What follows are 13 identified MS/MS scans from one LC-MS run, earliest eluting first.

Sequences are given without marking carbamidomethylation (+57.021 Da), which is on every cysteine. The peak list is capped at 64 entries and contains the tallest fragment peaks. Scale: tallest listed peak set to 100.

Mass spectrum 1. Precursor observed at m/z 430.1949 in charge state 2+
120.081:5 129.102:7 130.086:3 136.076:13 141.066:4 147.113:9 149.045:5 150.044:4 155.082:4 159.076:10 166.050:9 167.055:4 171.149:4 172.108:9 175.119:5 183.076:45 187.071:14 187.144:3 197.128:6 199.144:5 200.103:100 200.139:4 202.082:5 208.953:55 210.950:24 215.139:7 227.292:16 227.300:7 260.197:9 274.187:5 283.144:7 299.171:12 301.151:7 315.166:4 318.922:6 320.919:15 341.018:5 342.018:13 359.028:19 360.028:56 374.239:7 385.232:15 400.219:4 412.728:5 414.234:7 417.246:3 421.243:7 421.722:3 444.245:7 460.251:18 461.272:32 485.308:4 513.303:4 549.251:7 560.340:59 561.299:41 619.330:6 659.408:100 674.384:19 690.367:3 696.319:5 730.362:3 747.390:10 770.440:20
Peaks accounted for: {"147.113": "y1", "549.251": "y5", "696.319": "y6", "129.102": "y1-H2O", "130.086": "y1-NH3", "315.166": "y3-H2O", "283.144": "a2", "120.081": "imm(F)", "136.076": "imm(Y)"}
Match: YFSEADK (0.90)
Monoisotopic mass: 858.3759 Da; Precursor error: -0.8 ppm; Matched intensity: 7%; Protein match: Inosine-5'-monophosphate dehydrogenase 2 (IMPDH2, P12268); Residues: 430-436; Species: Homo sapiens
Likely also present: AQVVSNLK [z=2] - b2 200.103, y2 260.197, b3 299.171, y3 374.239, y4 461.272, y5 560.340, y6 659.408

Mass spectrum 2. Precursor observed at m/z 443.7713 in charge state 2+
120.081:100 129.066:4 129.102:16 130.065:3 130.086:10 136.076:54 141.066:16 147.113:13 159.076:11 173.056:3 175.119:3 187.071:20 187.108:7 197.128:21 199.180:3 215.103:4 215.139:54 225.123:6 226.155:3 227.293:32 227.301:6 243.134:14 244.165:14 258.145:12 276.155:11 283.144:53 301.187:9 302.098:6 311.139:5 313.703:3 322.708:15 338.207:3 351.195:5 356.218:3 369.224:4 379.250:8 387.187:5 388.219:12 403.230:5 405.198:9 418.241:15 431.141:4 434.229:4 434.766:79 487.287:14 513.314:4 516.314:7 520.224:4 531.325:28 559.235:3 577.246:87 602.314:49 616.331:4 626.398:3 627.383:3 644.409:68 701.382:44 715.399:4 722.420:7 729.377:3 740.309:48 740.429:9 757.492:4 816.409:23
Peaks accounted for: {"147.113": "y1", "418.241": "y3", "531.325": "y4", "644.409": "y5", "322.708": "y5++", "757.492": "y6", "379.250": "y6++", "243.134": "b2", "356.218": "b3", "740.429": "b6", "129.102": "y1-H2O", "130.086": "y1-NH3", "513.314": "y4-H2O", "626.398": "y5-H2O", "627.383": "y5-NH3", "313.703": "y5-H2O++", "225.123": "b2-H2O", "338.207": "b3-H2O", "722.420": "b6-H2O", "215.139": "a2", "434.766": "parent-H2O++"}
Match: EILIRDK (0.99)
Monoisotopic mass: 885.5284 Da; Precursor error: -0.4 ppm; Matched intensity: 33%; Protein match: Periostin (POSTN, Q15063); Residues: 550-556; Species: Homo sapiens
Likely also present: FYGDEEK [z=2] - y2 276.155, b2 311.139, y3 405.198, y4 520.224, y5 577.246, y6 740.309

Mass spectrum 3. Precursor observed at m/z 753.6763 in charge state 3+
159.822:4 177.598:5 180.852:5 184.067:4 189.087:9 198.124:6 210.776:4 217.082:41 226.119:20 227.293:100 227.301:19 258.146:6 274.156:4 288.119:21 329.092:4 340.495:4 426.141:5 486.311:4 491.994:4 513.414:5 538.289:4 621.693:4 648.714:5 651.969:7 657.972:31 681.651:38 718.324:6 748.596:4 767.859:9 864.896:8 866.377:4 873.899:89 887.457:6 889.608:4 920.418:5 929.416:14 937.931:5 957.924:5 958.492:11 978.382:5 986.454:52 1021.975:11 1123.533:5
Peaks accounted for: {"920.418": "y7", "718.324": "y11++", "767.859": "y12++", "873.899": "y14++", "937.931": "y15++", "986.454": "y16++", "657.972": "y16+++", "1021.975": "y17++", "681.651": "y17+++", "217.082": "b2", "288.119": "b3", "258.146": "y2-H2O", "864.896": "y14-H2O++", "929.416": "y15-NH3++", "189.087": "a2", "198.124": "internal-PQ-CO", "226.119": "internal-PQ"}
Match: TDAPQPDVKEEEEEKEEEK (0.90)
Monoisotopic mass: 2258.0074 Da; Precursor error: -0.1 ppm; Matched intensity: 61%; Protein match: Calnexin (CANX, P27824); Residues: 517-535; Species: Homo sapiens

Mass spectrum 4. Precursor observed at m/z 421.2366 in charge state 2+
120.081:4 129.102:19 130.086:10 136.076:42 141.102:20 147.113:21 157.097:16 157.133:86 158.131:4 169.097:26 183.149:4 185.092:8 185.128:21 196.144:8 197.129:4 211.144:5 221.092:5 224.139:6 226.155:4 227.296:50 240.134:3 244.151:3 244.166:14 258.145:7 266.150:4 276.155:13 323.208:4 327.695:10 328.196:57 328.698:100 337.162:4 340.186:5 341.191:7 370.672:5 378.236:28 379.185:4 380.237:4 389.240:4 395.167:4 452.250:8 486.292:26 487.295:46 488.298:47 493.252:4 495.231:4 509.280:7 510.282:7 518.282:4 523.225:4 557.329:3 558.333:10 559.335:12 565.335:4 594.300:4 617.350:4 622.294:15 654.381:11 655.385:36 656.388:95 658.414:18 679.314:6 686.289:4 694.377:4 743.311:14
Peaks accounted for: {"147.113": "y1", "276.155": "y2", "389.240": "y3", "518.282": "y4", "617.350": "y5", "129.102": "y1-H2O", "130.086": "y1-NH3", "258.145": "y2-H2O", "197.129": "a2"}
Match: (pyro)-QLVEIEK (0.90)
Monoisotopic mass: 840.4593 Da; Precursor error: -0.8 ppm; Matched intensity: 8%

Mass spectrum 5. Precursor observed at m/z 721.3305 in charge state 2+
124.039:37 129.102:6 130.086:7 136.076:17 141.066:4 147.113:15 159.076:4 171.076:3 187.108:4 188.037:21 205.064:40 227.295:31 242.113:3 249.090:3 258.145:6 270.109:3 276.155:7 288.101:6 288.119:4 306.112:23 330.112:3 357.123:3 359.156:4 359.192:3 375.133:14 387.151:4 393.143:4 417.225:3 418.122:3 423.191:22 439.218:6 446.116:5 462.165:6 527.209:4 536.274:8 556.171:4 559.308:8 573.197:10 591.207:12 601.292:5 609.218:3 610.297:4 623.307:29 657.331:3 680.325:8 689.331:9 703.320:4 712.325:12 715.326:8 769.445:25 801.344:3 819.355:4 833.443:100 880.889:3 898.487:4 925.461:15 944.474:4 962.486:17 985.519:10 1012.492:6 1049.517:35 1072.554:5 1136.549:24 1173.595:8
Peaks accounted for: {"147.113": "y1", "276.155": "y2", "423.191": "y3", "536.274": "y4", "623.307": "y5", "833.443": "y7", "417.225": "y7++", "962.486": "y8", "1049.517": "y9", "1136.549": "y10", "205.064": "b2", "306.112": "b3", "393.143": "b4", "609.218": "b6", "819.355": "b8", "129.102": "y1-H2O", "130.086": "y1-NH3", "258.145": "y2-H2O", "359.192": "y3-CH4SO", "559.308": "y5-CH4SO", "769.445": "y7-CH4SO", "898.487": "y8-CH4SO", "944.474": "y8-H2O", "985.519": "y9-CH4SO", "1072.554": "y10-CH4SO", "1173.595": "y11-CH4SO", "610.297": "y11-H2O++", "141.066": "b2-CH4SO", "242.113": "b3-CH4SO", "288.101": "b3-H2O", "375.133": "b4-H2O", "462.165": "b5-H2O", "591.207": "b6-H2O", "801.344": "b8-H2O", "689.331": "parent-CH4SO++", "712.325": "parent-H2O++", "249.090": "internal-M(ox)T"}
Match: GM(ox)TSSEPISIM(ox)EK (0.99)
Monoisotopic mass: 1440.6476 Da; Precursor error: -0.8 ppm; Matched intensity: 69%; Protein match: Collagen alpha-1(XII) chain (COL12A1, Q99715); Residues: 409-421; Species: Homo sapiens

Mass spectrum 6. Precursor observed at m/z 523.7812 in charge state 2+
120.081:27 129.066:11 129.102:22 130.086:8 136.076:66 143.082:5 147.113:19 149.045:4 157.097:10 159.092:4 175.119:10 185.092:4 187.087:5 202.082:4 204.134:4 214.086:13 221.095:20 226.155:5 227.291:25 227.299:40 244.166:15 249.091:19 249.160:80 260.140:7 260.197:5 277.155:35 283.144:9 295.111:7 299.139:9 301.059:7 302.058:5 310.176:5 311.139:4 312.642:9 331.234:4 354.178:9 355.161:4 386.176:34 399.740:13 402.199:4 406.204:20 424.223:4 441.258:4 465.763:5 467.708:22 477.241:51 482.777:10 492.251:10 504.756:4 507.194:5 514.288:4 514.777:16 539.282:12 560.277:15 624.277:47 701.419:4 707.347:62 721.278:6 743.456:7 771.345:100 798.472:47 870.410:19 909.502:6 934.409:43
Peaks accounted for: {"147.113": "y1", "260.197": "y2", "331.234": "y3", "701.419": "y6", "798.472": "y7", "399.740": "y7++", "249.091": "b2", "129.102": "y1-H2O", "130.086": "y1-NH3", "441.258": "y8-H2O++", "185.092": "b2-CH4SO", "221.095": "a2", "514.777": "parent-H2O++"}
Match: M(ox)TPEQLAIK (0.90)
Monoisotopic mass: 1045.5478 Da; Precursor error: +0.1 ppm; Matched intensity: 17%; Protein match: 26S proteasome non-ATPase regulatory subunit 14 (PSMD14, O00487); Residues: 265-273; Species: Homo sapiens

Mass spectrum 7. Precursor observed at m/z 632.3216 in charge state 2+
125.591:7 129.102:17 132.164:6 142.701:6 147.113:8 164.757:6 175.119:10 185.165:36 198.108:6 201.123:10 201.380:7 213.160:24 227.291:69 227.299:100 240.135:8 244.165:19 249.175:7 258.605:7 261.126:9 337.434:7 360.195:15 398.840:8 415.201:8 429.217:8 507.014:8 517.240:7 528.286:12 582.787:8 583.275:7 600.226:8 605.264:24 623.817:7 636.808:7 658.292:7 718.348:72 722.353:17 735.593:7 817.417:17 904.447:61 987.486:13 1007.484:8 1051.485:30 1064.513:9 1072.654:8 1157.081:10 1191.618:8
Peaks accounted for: {"175.119": "y1", "605.264": "y5", "718.348": "y6", "817.417": "y7", "904.447": "y8", "1051.485": "y9", "582.787": "y10++", "213.160": "b2", "360.195": "b3", "987.486": "y9-CH4SO", "517.240": "y9-H2O++", "429.217": "b4-H2O", "528.286": "b5-H2O", "185.165": "a2", "261.126": "internal-LM(ox)"}
Match: VLM(ox)SVLNDNSR (0.99)
Monoisotopic mass: 1262.6289 Da; Precursor error: -0.2 ppm; Matched intensity: 45%; Protein match: Complement C2 (C2, P06681); Residues: 304-314; Species: Homo sapiens

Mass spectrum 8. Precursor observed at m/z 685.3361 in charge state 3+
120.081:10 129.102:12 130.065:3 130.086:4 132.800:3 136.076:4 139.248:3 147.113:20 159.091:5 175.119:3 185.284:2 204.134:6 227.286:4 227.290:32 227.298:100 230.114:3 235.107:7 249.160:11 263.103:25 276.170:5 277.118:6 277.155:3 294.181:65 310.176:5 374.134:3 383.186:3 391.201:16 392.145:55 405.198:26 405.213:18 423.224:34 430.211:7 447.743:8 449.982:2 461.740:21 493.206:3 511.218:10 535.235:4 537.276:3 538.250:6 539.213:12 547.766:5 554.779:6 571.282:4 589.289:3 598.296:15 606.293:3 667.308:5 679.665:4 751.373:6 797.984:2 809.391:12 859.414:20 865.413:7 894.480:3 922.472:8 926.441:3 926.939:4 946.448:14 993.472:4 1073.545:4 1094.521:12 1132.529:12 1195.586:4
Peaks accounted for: {"147.113": "y1", "204.134": "y2", "535.235": "y5", "859.414": "y8", "430.211": "y8++", "946.448": "y9", "1132.529": "y10", "571.282": "b5", "809.391": "b7", "405.198": "b7++", "922.472": "b8", "461.740": "b8++", "554.779": "b9++", "1195.586": "b10", "598.296": "b10++", "129.102": "y1-H2O", "130.086": "y1-NH3", "589.289": "b10-H2O++", "894.480": "a8", "679.665": "parent-NH3+++", "159.091": "imm(W)"}
Match: IDRGETHLWSPQVSEDGK (0.90)
Monoisotopic mass: 2052.9865 Da; Precursor error: -0.0 ppm; Matched intensity: 29%; Protein match: PDZ and LIM domain protein 3 (PDLIM3, Q53GG5); Residues: 80-97; Species: Homo sapiens

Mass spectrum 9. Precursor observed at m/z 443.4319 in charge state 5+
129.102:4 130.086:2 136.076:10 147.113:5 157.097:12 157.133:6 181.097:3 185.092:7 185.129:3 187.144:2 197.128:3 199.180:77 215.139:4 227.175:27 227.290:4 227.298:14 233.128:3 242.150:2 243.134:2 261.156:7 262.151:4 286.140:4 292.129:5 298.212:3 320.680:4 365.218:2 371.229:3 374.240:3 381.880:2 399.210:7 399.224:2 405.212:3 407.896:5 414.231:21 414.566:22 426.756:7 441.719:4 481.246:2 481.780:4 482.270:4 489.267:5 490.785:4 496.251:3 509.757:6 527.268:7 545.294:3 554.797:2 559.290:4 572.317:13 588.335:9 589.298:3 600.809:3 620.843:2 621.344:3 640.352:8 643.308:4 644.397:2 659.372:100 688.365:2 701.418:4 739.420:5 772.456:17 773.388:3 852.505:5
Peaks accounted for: {"147.113": "y1", "496.251": "y4", "441.719": "y8++", "481.246": "b9++", "509.757": "b10++", "559.290": "b11++", "129.102": "y1-H2O", "130.086": "y1-NH3", "600.809": "b12-H2O++"}
Match: AVRVPGHEDGVTISGLEPDHK (0.90)
Monoisotopic mass: 2212.1236 Da; Precursor error: -0.2 ppm; Matched intensity: 6%; Protein match: Tenascin-X (TNXB, P22105); Species: Homo sapiens
Likely also present: SPYQLVLQHSR [z=3] - b2 185.092, y2 262.151, y3 399.210, y4 527.268, b5 589.298, y5 640.352, b6 688.365, y6 739.420, y7 852.505

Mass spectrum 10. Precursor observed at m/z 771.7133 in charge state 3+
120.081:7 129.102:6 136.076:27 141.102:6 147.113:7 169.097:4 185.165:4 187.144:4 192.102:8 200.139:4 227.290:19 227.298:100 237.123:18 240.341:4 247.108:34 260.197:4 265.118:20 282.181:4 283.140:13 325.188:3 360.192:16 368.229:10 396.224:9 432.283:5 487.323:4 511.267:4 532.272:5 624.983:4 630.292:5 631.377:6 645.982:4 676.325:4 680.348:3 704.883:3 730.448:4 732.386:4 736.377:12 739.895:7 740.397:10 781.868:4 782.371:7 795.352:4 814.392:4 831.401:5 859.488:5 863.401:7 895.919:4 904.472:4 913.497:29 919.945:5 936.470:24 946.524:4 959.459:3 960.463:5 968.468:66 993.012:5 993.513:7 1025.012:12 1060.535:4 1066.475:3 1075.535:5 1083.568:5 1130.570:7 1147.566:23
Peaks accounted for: {"147.113": "y1", "432.283": "y4", "631.377": "y6", "730.448": "y7", "859.488": "y8", "946.524": "y9", "781.868": "y15++", "863.401": "y16++", "919.945": "y17++", "968.468": "y18++", "645.982": "y18+++", "1025.012": "y19++", "1075.535": "y20++", "265.118": "b2", "129.102": "y1-H2O", "200.139": "y2-H2O", "831.401": "y16-CH4SO++", "936.470": "y18-CH4SO++", "959.459": "y18-H2O++", "993.012": "y19-CH4SO++", "247.108": "b2-H2O", "360.192": "b3-H2O", "237.123": "a2", "511.267": "internal-PLYH", "136.076": "imm(Y)", "782.371": "y15++ M+1", "993.513": "y19-CH4SO++ M+1"}
Match: YTLPLYHAM(ox)M(ox)GGSEVAQTLAK (0.99)
Monoisotopic mass: 2312.1181 Da; Precursor error: -0.0 ppm; Matched intensity: 47%; Protein match: Aminopeptidase B (RNPEP, Q9H4A4); Residues: 603-623; Species: Homo sapiens
Likely also present: APNISM(ox)PDVDLNLK [z=2] - b2 169.097, y2 260.197, b3 283.140, b4 396.224, y4 487.323, b6 630.292, y8 913.497, y9 1060.535, y10 1147.566

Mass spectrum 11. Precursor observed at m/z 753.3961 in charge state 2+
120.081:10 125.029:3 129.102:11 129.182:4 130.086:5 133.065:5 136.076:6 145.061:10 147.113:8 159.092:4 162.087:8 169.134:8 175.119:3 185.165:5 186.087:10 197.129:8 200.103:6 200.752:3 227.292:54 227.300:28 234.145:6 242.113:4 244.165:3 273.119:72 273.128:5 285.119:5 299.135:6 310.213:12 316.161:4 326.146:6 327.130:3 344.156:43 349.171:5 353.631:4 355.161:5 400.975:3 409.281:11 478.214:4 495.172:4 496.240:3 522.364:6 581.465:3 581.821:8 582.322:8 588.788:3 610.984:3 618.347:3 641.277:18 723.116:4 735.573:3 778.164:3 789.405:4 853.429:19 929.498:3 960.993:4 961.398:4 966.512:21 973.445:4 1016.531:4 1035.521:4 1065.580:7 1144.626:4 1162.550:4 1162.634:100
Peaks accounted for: {"147.113": "y1", "234.145": "y2", "349.171": "y3", "478.214": "y4", "641.277": "y5", "853.429": "y7", "966.512": "y8", "1065.580": "y9", "1162.634": "y10", "581.821": "y10++", "145.061": "b2", "273.119": "b3", "344.156": "b4", "129.102": "y1-H2O", "130.086": "y1-NH3", "1144.626": "y10-H2O", "326.146": "b4-H2O", "327.130": "b4-NH3", "316.161": "a4", "169.134": "internal-PV-CO", "186.087": "internal-GQ", "197.129": "internal-PV", "200.103": "internal-QA", "310.213": "internal-PVL", "409.281": "internal-PVLV", "495.172": "internal-YEDS", "522.364": "internal-PVLVI", "136.076": "imm(Y)", "582.322": "y10++ M+1"}
Match: SGQAPVLVIYEDSK (0.99)
Monoisotopic mass: 1504.7773 Da; Precursor error: +0.2 ppm; Matched intensity: 67%; Protein match: Immunoglobulin lambda variable 3-10 (IGLV3-10, A0A075B6K4); Residues: 58-71; Species: Homo sapiens

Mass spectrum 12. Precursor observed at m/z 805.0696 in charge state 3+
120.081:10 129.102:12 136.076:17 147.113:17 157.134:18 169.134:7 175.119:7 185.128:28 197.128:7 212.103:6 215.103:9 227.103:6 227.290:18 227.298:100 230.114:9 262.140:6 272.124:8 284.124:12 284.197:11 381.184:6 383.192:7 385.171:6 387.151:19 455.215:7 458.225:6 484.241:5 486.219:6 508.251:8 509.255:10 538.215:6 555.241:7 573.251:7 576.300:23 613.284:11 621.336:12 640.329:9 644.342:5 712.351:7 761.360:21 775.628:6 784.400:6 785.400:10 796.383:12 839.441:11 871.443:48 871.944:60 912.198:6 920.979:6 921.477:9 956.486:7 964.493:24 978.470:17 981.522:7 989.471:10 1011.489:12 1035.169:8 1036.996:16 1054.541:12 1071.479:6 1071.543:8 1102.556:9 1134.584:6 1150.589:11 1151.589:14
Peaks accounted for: {"175.119": "y1", "761.360": "y6", "381.184": "y6++", "989.471": "y8", "1102.556": "y9", "644.342": "y11++", "871.443": "y15++", "920.979": "y16++", "964.493": "y17++", "1071.543": "y19++", "272.124": "b3", "387.151": "b4", "486.219": "b5", "573.251": "b6", "839.441": "y15-CH4SO++", "555.241": "b6-H2O", "458.225": "a5", "455.215": "internal-PEVE", "640.329": "internal-PEVEGK", "871.944": "y15++ M+1", "921.477": "y16++ M+1"}
Match: GDVDVSVPEVEGKLEVPDM(ox)NIR (0.90)
Monoisotopic mass: 2412.1843 Da; Precursor error: +1.1 ppm; Matched intensity: 35%; Protein match: Neuroblast differentiation-associated protein AHNAK (AHNAK, Q09666); Residues: 2469-2490; Species: Homo sapiens

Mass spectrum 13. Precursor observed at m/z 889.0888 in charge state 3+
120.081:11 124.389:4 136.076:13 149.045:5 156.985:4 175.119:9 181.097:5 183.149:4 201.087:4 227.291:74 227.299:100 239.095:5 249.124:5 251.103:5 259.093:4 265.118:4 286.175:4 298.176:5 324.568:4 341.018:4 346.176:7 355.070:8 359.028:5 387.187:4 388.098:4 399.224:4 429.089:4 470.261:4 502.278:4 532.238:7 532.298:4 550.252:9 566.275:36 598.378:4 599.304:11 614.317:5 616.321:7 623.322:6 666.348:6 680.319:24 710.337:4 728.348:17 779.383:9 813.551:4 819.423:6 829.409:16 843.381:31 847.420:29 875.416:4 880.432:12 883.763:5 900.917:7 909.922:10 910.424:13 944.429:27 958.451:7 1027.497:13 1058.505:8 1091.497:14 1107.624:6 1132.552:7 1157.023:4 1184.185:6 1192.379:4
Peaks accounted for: {"175.119": "y1", "566.275": "y4", "680.319": "y5", "843.381": "y6", "944.429": "y7", "1091.497": "y8", "909.922": "y15++", "1058.505": "y18++", "251.103": "b2", "550.252": "b5", "847.420": "b8", "1132.552": "b11", "502.278": "y4-CH4SO", "616.321": "y5-CH4SO", "779.383": "y6-CH4SO", "880.432": "y7-CH4SO", "1027.497": "y8-CH4SO", "900.917": "y15-H2O++", "346.176": "b3-H2O", "532.238": "b5-H2O", "829.409": "b8-H2O", "819.423": "a8", "286.175": "internal-TLA", "298.176": "internal-PTV", "387.187": "internal-SIGE", "399.224": "internal-PSTL", "470.261": "internal-PSTLA", "599.304": "internal-PSTLAE", "120.081": "imm(F)", "136.076": "imm(Y)", "910.424": "y15++ M+1"}
Match: YSIGEPTVPSTLAEEFTYNPFM(ox)R (0.90)
Monoisotopic mass: 2664.2418 Da; Precursor error: +1.0 ppm; Matched intensity: 52%; Protein match: Hydroxyacylglutathione hydrolase, mitochondrial (HAGH, Q16775); Residues: 252-274; Species: Homo sapiens

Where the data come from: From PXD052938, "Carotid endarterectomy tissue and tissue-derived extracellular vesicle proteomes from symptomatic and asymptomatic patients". Origin (species): Homo sapiens. Carotid endarterectomy specimens from symptomatic and asymptomatic patients were dissected into the maximally diseased plaque zone and adjacent marginal zones. Extracellular vesicles were isolated from each region and profiled by label-free proteomics alongside a subset of intact tissues. The aim is to see how the plaque vesicle proteome differs by symptom status and tissue region. Protein digestion was performed with trypsin. Tandem mass spectra were obtained on Orbitrap Exploris 480 by means of HCD fragmentation.